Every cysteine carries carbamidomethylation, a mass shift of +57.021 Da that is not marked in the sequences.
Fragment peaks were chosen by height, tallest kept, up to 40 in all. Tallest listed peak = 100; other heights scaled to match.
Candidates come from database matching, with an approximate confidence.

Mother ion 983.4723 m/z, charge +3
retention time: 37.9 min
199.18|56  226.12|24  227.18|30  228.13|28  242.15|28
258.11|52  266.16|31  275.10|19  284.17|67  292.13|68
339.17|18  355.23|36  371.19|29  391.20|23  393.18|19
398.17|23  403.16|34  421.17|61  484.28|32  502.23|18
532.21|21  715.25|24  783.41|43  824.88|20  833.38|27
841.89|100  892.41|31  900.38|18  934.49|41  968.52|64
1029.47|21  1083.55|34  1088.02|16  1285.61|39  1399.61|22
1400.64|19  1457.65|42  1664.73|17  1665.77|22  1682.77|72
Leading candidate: ILQEYQVQYTPQGDSDDGKGNQTVHK 0.90
Mods: none
Formula: C126H194N36O46
Precursor mass error: +0.1 ppm
Source protein: Glutaminase kidney isoform, mitochondrial (Gls, D3Z7P3)
Residues the ladder does not order: Y5-Y9, P11-Q12, S15-D16, G18-K19, G20-V24, H25-K26
Fragment annotation: y16++ = 841.89 | y16 = 1682.77 | int YQ = 292.13 | y2 = 284.17 | y9 = 968.52 | int QEY = 421.17 | a2 = 199.18 | int QE = 258.11 | y7 = 783.41 | y14 = 1457.65 | y12 = 1285.61 | b3 = 355.23 | int QEY-H2O = 403.16 | y10 = 1083.55 | b4 = 484.28 | y2-H2O = 266.16 | y17++ = 892.41 | b2 = 227.18 | int LQE = 371.19 | int QV = 228.13 | int LQ = 242.15 | int PQ = 226.12 | int YQV = 391.20 | int PQGD = 398.17 | y19-NH3++ = 1029.47 | int QYT = 393.18 | y13 = 1400.64

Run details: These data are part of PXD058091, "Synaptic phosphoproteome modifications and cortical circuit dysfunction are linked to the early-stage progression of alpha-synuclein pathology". In terms of species, the sample is from Mus musculus. Proteolytic enzyme: trypsin. The measurements used Orbitrap Fusion Lumos as the mass spectrometer and HCD for fragmentation.